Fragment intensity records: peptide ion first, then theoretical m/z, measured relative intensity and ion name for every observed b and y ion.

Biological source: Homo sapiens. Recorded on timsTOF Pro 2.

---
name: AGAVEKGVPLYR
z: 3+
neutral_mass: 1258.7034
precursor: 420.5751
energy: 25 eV
msms:
  200.103: 27  # b3
  274.663: 91  # y4++
  278.658: 21  # b6++
  299.171: 30  # b4
  338.182: 161  # y2
  416.756: 95  # y7++
  428.214: 29  # b5
  451.266: 188  # y3
  481.277: 68  # y8++
  530.811: 37  # y9++
  543.303: 32  # b11++
  548.319: 1000  # y4
  556.309: 59  # b6
  566.330: 172  # y10++
  594.840: 346  # y11++
  613.330: 262  # b7
  647.388: 100  # y5
  704.409: 253  # y6
  712.399: 225  # b8
  832.504: 106  # y7
  961.547: 35  # y8
  1060.615: 30  # y9

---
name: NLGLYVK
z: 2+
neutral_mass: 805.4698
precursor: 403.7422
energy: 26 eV
msms:
  228.134: 56  # b2
  246.181: 220  # y2
  285.156: 177  # b3
  409.245: 582  # y3
  522.329: 111  # y4
  561.303: 61  # b5
  579.350: 1000  # y5
  660.372: 185  # b6
  692.434: 357  # y6

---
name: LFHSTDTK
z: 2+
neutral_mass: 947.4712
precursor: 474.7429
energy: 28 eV
msms:
  248.160: 424  # y2
  261.160: 315  # b2
  363.187: 375  # y3
  398.219: 380  # b3
  464.235: 136  # y4
  551.267: 685  # y5
  688.326: 1000  # y6
  701.325: 299  # b6
  802.373: 326  # b7
  835.394: 283  # y7

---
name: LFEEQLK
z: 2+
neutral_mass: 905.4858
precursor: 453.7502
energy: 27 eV
msms:
  261.160: 309  # b2
  388.255: 158  # y3
  390.202: 90  # b3
  517.298: 396  # y4
  519.245: 227  # b4
  646.341: 1000  # y5
  647.304: 119  # b5
  793.409: 795  # y6

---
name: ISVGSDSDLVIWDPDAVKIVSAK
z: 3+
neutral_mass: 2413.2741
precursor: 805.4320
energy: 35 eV
msms:
  300.192: 200  # b3
  305.182: 22  # y3
  357.213: 126  # b4
  404.250: 216  # y4
  408.271: 68  # y8++
  444.245: 134  # b5
  514.311: 269  # y10++
  559.272: 51  # b6
  571.824: 134  # y11++
  645.429: 189  # y6
  646.304: 214  # b7
  664.864: 154  # y12++
  721.406: 383  # y13++
  744.498: 48  # y7
  761.331: 64  # b8
  770.940: 207  # y14++
  815.535: 93  # y8
  827.482: 150  # y15++
  874.415: 315  # b9
  884.996: 284  # y16++
  928.512: 145  # y17++
  930.562: 57  # y9
  973.484: 110  # b10
  986.025: 119  # y18++
  1027.615: 242  # y10
  1029.541: 196  # y19++
  1058.052: 1000  # y20++
  1086.568: 242  # b11
  1099.073: 97  # b21++
  1107.586: 319  # y21++
  1134.592: 150  # b22++
  1142.642: 196  # y11
  1151.102: 278  # y22++
  1328.721: 132  # y12
  1387.674: 57  # b13
  1441.805: 121  # y13

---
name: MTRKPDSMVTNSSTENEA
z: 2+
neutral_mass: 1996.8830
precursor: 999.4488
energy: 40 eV
msms:
  517.292: 1000  # b4
  729.371: 482  # b6
  947.444: 699  # b8
  952.385: 819  # y9
  1046.512: 458  # b9
  1051.454: 434  # y10
  1147.560: 133  # b10

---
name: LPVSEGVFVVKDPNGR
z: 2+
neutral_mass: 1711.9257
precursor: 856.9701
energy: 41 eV
msms:
  443.236: 956  # y4
  526.287: 589  # b5
  558.263: 622  # y5
  682.377: 633  # b7
  686.358: 567  # y6
  785.426: 789  # y7
  829.445: 367  # b8
  884.495: 311  # y8
  928.514: 355  # b9
  1027.582: 611  # b10
  1031.563: 244  # y9
  1130.632: 256  # y10
  1155.677: 322  # b11
  1187.653: 289  # y11
  1270.704: 1000  # b12

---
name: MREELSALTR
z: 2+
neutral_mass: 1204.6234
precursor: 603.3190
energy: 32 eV
msms:
  288.149: 1000  # b2
  417.191: 253  # b3
  460.288: 506  # y4
  546.234: 952  # b4
  547.320: 976  # y5
  660.404: 422  # y6
  746.350: 349  # b6
  789.446: 904  # y7
  817.387: 301  # b7
  918.489: 494  # y8
  930.471: 650  # b8
  1031.519: 518  # b9

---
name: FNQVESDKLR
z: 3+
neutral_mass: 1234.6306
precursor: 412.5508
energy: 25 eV
msms:
  262.119: 126  # b2
  288.203: 161  # y2
  374.203: 153  # y6++
  390.177: 168  # b3
  416.298: 180  # y3
  423.738: 165  # y7++
  487.767: 255  # y8++
  489.246: 165  # b4
  531.325: 102  # y4
  544.788: 377  # y9++
  618.288: 119  # b5
  618.357: 385  # y5
  747.400: 1000  # y6
  846.468: 487  # y7

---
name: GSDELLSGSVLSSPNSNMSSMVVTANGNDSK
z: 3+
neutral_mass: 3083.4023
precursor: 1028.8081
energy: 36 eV
msms:
  615.298: 149  # b6
  634.279: 176  # y6
  705.316: 622  # y7
  806.364: 635  # y8
  846.384: 135  # b9
  905.432: 487  # y9
  945.452: 135  # b10
  1070.486: 351  # y21++
  1222.573: 1000  # y12

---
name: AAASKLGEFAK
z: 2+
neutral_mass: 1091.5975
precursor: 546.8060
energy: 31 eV
msms:
  365.218: 1000  # y3
  429.246: 474  # b5
  542.330: 474  # b6
  551.282: 772  # y5
  664.366: 684  # y6
  792.461: 175  # y7
  875.462: 719  # b9
  950.531: 649  # y9

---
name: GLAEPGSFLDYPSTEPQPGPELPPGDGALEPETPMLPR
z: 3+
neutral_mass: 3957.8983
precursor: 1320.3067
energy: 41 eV
msms:
  272.172: 444  # y2
  371.193: 323  # b4
  468.245: 234  # b5
  470.750: 742  # y8++
  613.349: 839  # y5
  759.367: 613  # b8
  838.919: 1000  # y16++
  843.439: 379  # y7
  872.451: 331  # b9
  895.461: 564  # y17++
  940.492: 427  # y8
  987.478: 210  # b10
  1008.509: 419  # y19++
  1069.535: 573  # y9
  1085.546: 210  # y21++
  1149.575: 524  # y22++
  1150.542: 387  # b11
  1182.619: 202  # y10
  1198.102: 371  # y23++
  1247.594: 177  # b12
  1262.623: 89  # y24++
  1405.189: 468  # y27++
  1435.674: 355  # b14
  1544.234: 81  # y29++
  1579.778: 97  # y15
  1676.831: 169  # y16